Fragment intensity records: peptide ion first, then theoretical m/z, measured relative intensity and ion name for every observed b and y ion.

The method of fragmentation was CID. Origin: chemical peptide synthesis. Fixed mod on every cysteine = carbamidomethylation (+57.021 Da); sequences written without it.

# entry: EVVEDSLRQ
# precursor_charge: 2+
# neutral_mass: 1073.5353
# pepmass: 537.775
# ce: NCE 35
m/z & relative abundance [%] & Ion \\
229.118 & 42 & b2 \\
303.178 & 67 & y2 \\
328.187 & 12 & b3 \\
374.185 & 15 & y6++ \\
416.262 & 42 & y3 \\
423.719 & 70 & y7++ \\
457.229 & 15 & b4 \\
464.740 & 9 & b8++ \\
473.254 & 21 & y8++ \\
503.294 & 76 & y4 \\
572.256 & 12 & b5 \\
618.321 & 100 & y5 \\
659.288 & 15 & b6 \\
747.363 & 88 & y6 \\
772.372 & 9 & b7 \\
846.432 & 64 & y7 \\
928.473 & 52 & b8 \\
945.500 & 6 & y8 \\
$$$$

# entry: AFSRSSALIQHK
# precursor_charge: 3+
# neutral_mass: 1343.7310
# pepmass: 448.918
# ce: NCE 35
m/z & relative abundance [%] & Ion \\
147.113 & 4 & y1 \\
219.113 & 4 & b2 \\
263.161 & 6 & y4++ \\
284.172 & 4 & y2 \\
318.659 & 3 & b6++ \\
319.703 & 14 & y5++ \\
354.177 & 3 & b7++ \\
355.221 & 4 & y6++ \\
398.737 & 3 & y7++ \\
410.719 & 7 & b8++ \\
412.230 & 15 & y3 \\
442.253 & 12 & y8++ \\
462.246 & 1 & b4 \\
467.261 & 2 & b9++ \\
520.304 & 2 & y9++ \\
525.314 & 33 & y4 \\
563.820 & 100 & y10++ \\
599.820 & 15 & b11++ \\
636.310 & 5 & b6 \\
637.354 & 22 & y11++ \\
638.398 & 18 & y5 \\
707.347 & 18 & b7 \\
709.436 & 4 & y6 \\
820.431 & 11 & b8 \\
933.515 & 1 & b9 \\
1061.574 & 1 & b10 \\
$$$$

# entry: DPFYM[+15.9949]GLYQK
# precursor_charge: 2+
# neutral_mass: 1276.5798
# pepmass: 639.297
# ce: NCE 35
m/z & relative abundance [%] & Ion \\
213.087 & 7 & b2 \\
275.171 & 8 & y2 \\
360.155 & 50 & b3 \\
378.191 & 2 & y6++ \\
438.235 & 44 & y3 \\
459.723 & 4 & y7++ \\
523.219 & 32 & b4 \\
533.257 & 100 & y8++ \\
551.319 & 8 & y4 \\
581.784 & 58 & y9++ \\
608.340 & 76 & y5 \\
670.254 & 36 & b5 \\
727.276 & 6 & b6 \\
755.376 & 100 & y6 \\
840.360 & 45 & b7 \\
918.439 & 98 & y7 \\
1003.423 & 24 & b8 \\
1065.507 & 33 & y8 \\
1131.482 & 23 & b9 \\
$$$$